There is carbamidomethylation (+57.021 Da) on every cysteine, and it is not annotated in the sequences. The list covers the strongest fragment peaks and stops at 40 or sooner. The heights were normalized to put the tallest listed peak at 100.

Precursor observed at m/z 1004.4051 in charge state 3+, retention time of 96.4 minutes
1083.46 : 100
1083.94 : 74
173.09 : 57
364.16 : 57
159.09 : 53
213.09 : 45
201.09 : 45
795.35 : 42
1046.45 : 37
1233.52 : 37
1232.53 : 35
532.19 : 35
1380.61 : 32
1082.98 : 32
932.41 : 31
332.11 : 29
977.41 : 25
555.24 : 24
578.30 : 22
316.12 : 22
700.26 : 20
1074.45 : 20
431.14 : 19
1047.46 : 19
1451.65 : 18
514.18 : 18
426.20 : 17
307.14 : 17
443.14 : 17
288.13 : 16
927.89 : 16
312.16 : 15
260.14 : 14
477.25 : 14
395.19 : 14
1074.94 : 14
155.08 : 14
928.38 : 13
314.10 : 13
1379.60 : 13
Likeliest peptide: AEDDTWEPDVNECAFWNHGCTLGCK (confidence 99%)
Modified residues: only the fixed ones
Formula: C127H179N35O45S3
Calculated mass: 3010.1956 Da
Precursor mass error: -0.7 ppm
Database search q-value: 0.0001
Source protein: Isoform 2 of Pro-epidermal growth factor (EGF, P01133-2)
Neutral mass: 3010.193 Da
Order taken from the database: A1-E2, W6-A14, G19-C20, C24-K25
Fragment assignments: immonium W at 159.09, a2 at 173.09, b2 at 201.09, int PD at 213.09, int TW-CO at 260.14, int TW at 288.13, y2 at 307.14, int PDV at 312.16, int DDT-H2O at 314.10, int DDT at 332.11, y3 at 364.16, int PDVN at 426.20, b4 at 431.14, y4 at 477.25, b5-H2O at 514.18, b5 at 532.19, int PDVNE at 555.24, y5 at 578.30, b6-H2O at 700.26, y7 at 795.35, y8 at 932.41, y9 at 1046.45, y18-NH3 2+ at 1074.45, y10 at 1232.53, y10 iso1 at 1233.52, y11 at 1379.60

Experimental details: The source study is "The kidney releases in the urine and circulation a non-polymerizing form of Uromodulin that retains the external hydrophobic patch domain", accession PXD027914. The sample was prepared from Homo sapiens. Conditions of this sample: material: urine; method: Orbitrap Exploris 480, FAIMS 3 compensation voltages, 180 min gradient. Cleaved with trypsin. The fragmentation method was HCD.